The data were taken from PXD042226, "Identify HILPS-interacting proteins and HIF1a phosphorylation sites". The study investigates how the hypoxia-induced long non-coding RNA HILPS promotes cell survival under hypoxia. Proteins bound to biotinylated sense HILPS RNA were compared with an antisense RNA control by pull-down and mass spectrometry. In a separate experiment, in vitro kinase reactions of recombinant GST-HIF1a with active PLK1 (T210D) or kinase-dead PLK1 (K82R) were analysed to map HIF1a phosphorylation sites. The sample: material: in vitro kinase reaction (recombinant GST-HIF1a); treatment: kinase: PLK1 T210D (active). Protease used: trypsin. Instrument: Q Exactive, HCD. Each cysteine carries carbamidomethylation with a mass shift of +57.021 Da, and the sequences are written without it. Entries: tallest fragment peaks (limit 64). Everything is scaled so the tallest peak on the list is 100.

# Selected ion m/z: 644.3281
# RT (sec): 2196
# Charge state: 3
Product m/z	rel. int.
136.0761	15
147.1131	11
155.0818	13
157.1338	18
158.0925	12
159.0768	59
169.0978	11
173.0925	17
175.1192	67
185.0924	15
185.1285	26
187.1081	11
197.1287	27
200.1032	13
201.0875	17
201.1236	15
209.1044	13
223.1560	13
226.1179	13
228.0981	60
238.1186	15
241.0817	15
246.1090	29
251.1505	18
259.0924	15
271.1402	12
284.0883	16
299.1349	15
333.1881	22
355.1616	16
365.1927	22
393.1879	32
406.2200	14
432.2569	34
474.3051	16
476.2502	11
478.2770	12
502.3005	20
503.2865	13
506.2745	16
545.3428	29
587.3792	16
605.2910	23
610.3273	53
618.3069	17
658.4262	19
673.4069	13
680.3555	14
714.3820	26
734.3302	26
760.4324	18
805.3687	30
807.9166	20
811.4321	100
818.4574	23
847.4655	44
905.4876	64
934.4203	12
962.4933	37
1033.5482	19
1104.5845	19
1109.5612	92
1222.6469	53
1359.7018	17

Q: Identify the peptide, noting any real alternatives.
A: SASAPSAHLFDSSQLVSAR
Confidence: 0.99
Runners-up: none close

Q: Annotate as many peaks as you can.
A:
  1109.5612 y10
  175.1192 y1
  228.0981 b3-H2O
  159.0768 b2
  1222.6469 y11
  847.4655 y8
  962.4933 y9
  432.2569 y4
  393.1879 PSAH internal
  545.3428 y5
  246.1090 b3
  333.1881 y3
  807.9166 y15²⁺
  251.1505 HL internal
  760.4324 y7
  1359.7018 y12
  506.2745 PSAHL internal
  185.0924 PS internal
  299.1349 b4-H2O
  680.3555 y12²⁺
  673.4069 y6
  223.1560 HL-CO internal
  209.1044 AH internal
  158.0925 y1-NH3
  187.1081 VS internal
  169.0978 AP internal
Probable second peptide in the scan: LAAQSCALSLVR [z=2] - b2 185.1285, y4 474.3051, y6 658.4262, y7 818.4574, y8 905.4876, y9 1033.5482, y10 1104.5845